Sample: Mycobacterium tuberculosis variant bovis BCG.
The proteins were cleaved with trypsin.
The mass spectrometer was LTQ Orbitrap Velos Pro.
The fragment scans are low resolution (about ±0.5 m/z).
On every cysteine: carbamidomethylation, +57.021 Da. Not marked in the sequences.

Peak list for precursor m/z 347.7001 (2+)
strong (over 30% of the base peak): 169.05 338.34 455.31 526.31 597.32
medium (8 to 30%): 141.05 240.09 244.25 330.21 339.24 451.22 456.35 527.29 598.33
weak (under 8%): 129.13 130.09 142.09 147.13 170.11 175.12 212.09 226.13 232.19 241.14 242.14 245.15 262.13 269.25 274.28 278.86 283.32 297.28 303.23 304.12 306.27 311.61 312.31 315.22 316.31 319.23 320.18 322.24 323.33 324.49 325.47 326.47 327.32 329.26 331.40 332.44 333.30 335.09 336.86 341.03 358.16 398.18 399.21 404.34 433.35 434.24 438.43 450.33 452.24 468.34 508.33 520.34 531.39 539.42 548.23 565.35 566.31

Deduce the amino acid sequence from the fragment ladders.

A precursor at m/z 347.7001 with charge 2+ means a neutral mass of 693.386 Da.

Starting from water plus a proton (19.018), the y series reads from the C-terminus:
y1 147.13: +128.11 = K/Q
y2 244.25: +97.12 = P
y4 455.31: +211.06 = perhaps N + P (order unknown)
y5 526.31: +71.00 = A
y6 597.32: +71.01 = A
From the end of the y ladder to the whole peptide (MH+): 97.07 = P

The b ions, taken from the N-terminus, build up from a proton (1.007):
b2 169.05: +168.04 = perhaps A + P (order unknown)
b3 240.09: +71.04 = A
b5 451.22: +211.13 = perhaps N + P (order unknown)
b6 548.23: +97.01 = P
What remains between the final b ion and the whole peptide (MH+, less water)? 128.15 = K/Q

Combined: PAA[211.13 Da]P(K/Q). These steps give only the mass of each gap.

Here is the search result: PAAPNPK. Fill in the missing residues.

211.13 = PN (calculated 211.096)
The peptide's calculated mass is 693.381 Da.

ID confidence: secure
Peak annotations: 129.13 y1-H2O, 141.05 a2, 147.13 y1, 169.05 b2, 212.09 a3, 226.13 y2-H2O, 240.09 b3, 244.25 y2, 338.34 p-H2O^2+, 434.24 b5-NH3, 451.22 b5, 452.24 b5 iso1, 455.31 y4, 456.35 y4 iso1, 508.33 y5-H2O, 526.31 y5, 527.29 y5 iso1, 548.23 b6, 597.32 y6, 598.33 y6 iso1